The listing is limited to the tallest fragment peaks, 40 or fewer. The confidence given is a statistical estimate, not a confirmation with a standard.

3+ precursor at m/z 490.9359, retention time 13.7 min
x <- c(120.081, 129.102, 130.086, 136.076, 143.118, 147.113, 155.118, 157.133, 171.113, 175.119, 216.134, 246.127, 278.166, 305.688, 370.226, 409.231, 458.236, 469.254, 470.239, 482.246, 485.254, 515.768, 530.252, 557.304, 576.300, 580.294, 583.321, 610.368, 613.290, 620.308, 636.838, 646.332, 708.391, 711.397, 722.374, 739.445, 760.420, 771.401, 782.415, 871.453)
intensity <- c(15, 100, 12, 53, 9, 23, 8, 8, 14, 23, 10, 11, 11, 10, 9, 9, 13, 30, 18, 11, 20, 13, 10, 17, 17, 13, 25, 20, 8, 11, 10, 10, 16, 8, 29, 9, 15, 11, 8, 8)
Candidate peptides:
- SREPLQAINSVEK: high, 99%
Modified residues: none; Monoisotopic mass: 1469.7838 Da; Mass error: +1.4 ppm; Matched intensity: 37%; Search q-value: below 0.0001; Protein match: Synaptonemal complex protein 2 (Sycp2, Q9CUU3); Taxon: Mus musculus; Residues whose order the peaks leave open: S1-P4, N9-E12
Peaks accounted for:
147.113	y1+ +K
576.300	y5+
760.420	y7+ +AI
470.239	b4+
583.321	b5+ +L
782.415	b7+ +QA
129.102	y1-H2O+
130.086	y1-NH3+
871.453	y8-NH3+
485.254	prec-NH3+++

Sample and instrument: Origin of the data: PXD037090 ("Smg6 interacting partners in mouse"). The specimen is from Mus musculus. Sample details: material: chromatoid body from testis; genotype: Smg6 germ-cell conditional knockout (Ngn3-Cre); extract: DDX4 immunoprecipitation (chromatoid body isolation). Enzyme: trypsin. MS/MS on LTQ Orbitrap Elite, fragmentation by HCD.